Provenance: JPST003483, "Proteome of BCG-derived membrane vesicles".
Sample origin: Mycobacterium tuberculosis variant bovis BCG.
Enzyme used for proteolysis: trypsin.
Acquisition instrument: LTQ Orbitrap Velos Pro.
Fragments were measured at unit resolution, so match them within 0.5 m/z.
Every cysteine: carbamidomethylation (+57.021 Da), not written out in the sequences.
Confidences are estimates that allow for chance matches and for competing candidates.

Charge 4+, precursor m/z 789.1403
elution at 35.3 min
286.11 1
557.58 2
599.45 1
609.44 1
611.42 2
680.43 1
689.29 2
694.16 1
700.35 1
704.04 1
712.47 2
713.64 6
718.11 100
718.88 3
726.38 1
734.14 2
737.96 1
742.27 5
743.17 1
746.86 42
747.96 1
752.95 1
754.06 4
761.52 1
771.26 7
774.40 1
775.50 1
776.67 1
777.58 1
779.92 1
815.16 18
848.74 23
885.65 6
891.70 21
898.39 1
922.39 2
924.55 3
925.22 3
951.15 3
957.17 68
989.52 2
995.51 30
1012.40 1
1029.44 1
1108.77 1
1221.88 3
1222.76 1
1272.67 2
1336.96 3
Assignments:
b6: 611.42
b7: 712.47
b14-H2O++: 742.27
y21+++: 815.16
y22+++: 848.74
y23+++: 891.70
y24+++: 924.55
y26+++: 995.51
y21++: 1221.88
y23++: 1336.96
Candidate: GLDPVETPEEYEAAWHSELPIVKEEASK
How sure: 90%
Also possible: n/a
Mods: none | Theoretical neutral mass: 3152.5190 Da | Precursor error: +4.2 ppm | Explained intensity: 29% | Organism: Mycobacterium tuberculosis | Order taken from the database: G1-L2, D3-P4, P8-K28